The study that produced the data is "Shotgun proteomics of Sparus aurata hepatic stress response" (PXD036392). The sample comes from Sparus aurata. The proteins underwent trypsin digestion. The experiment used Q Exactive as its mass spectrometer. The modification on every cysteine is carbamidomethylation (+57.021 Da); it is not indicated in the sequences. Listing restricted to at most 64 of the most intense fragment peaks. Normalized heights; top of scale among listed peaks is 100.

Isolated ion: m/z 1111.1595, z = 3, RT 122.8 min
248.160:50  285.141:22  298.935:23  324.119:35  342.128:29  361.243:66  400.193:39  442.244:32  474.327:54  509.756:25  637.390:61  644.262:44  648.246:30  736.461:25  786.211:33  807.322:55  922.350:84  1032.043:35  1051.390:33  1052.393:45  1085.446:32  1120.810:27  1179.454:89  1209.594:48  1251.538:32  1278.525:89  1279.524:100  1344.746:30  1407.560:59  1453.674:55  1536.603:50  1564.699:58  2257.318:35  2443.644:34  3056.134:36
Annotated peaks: {"y2": 248.160, "y3": 361.243, "b3": 400.193, "y4": 474.327, "y5": 637.390, "b5": 644.262, "y6": 736.461, "b6": 807.322, "b7": 922.350, "b8": 1051.390, "b9": 1179.454, "y10": 1209.594, "b10": 1278.525, "b10 13C": 1279.524, "b11": 1407.560, "y12": 1453.674, "b12": 1536.603, "y13-NH3": 1564.699}
Ranking:
1) RQDEDYDEQVEETLQDEDENDVYILTK | 0.99
Modifications: none | Formula: C139H211N35O60 | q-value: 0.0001 | Source protein: Karyopherin (importin) beta 3 (IPO5, A0A671UIE3) | Taxon: Sparus aurata | Measured neutral mass: 3330.457 Da